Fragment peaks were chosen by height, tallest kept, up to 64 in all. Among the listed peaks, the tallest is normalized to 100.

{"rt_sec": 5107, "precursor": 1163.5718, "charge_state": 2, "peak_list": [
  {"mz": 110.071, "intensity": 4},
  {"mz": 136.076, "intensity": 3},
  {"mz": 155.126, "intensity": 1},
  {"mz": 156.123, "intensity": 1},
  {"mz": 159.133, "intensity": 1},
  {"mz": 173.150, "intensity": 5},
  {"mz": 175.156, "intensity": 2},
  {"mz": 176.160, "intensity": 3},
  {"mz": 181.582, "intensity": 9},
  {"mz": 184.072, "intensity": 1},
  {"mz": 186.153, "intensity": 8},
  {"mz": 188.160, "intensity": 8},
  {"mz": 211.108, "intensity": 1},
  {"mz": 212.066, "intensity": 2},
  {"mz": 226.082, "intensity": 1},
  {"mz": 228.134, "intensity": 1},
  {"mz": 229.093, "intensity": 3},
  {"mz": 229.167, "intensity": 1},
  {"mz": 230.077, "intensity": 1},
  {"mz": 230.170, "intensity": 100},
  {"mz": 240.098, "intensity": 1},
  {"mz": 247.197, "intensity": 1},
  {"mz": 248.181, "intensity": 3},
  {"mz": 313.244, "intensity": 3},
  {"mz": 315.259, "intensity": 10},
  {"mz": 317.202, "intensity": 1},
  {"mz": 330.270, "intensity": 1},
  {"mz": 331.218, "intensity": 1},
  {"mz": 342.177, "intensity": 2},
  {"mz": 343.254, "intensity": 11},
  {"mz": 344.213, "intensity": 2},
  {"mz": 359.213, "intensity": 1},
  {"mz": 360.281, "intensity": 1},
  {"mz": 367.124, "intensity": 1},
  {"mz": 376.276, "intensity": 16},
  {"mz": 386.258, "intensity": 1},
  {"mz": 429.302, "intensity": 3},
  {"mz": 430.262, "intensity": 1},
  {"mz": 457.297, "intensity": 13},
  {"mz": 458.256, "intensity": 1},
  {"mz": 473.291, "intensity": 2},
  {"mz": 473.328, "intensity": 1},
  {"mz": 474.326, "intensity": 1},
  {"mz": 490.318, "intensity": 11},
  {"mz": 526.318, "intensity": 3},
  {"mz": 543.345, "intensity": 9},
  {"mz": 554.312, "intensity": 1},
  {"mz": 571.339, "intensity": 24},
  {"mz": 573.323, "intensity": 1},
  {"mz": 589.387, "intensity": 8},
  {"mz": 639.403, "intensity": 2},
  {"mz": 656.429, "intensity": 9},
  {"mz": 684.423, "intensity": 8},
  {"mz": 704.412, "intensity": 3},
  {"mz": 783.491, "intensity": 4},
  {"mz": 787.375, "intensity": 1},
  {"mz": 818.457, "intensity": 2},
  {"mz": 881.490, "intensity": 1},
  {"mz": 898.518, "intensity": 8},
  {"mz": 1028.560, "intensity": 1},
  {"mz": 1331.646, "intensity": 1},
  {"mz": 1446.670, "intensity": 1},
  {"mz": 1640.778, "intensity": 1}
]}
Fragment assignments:
| m/z | ion |
|---|---|
| 230.170 | whole tag |
| 315.259 | a1 |
| 342.177 | int(NNI) |
| 343.254 | b1 |
| 376.276 | y1 |
| 429.302 | a2 |
| 457.297 | b2 |
| 473.291 | y2-NH3 |
| 490.318 | y2 |
| 543.345 | a3 |
| 554.312 | b3-NH3 |
| 571.339 | b3 |
| 589.387 | y3 |
| 656.429 | a4 |
| 684.423 | b4 |
| 704.412 | y4 |
| 783.491 | b5 |
| 818.457 | y5 |
| 881.490 | b6-NH3 |
| 898.518 | b6 |
Proposed peptides:
#1 (+229.16)-LNNIVDES(+79.97)GEQNDVNK(+229.16) [99%]
Formula: C88[13C]8H159N24[15N]2O38P; Theoretical neutral mass: 2325.1255 Da; Bonds covered: 11 of 15; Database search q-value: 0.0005; Protein: Uncharacterized protein (PF3D7_0305100, O97236); Position in protein: 1116-1131; Species: Plasmodium falciparum; Observed mass: 2325.129 Da

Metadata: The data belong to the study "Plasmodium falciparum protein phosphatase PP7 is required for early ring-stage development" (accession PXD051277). Sample species: Plasmodium falciparum 3D7. Saponin-lysed schizont pellets, urea lysis, LysC/trypsin digestion, TMT10plex labelling and pooling, SMOAC (TiO2 then Fe-NTA) phosphopeptide enrichment, basic reversed-phase fractionation; Orbitrap Eclipse with HCD MS2 or SPS-MS3 acquisition. Sample conditions: strain: 3D7 DiCre PP7-HA:loxP; material: schizonts (saponin-lysed parasite pellet); medium: RPMI 1640 with Albumax II in human erythrocytes; extract: SMOAC phosphopeptide enrichment, basic reversed-phase fractionation; tmt channels: vehicle (DMSO) vs rapamycin-induced PP7 disruption, 5 each; fraction: fraction 4. Cleaved with trypsin. The measurements used Orbitrap Eclipse as the mass spectrometer and HCD for fragmentation.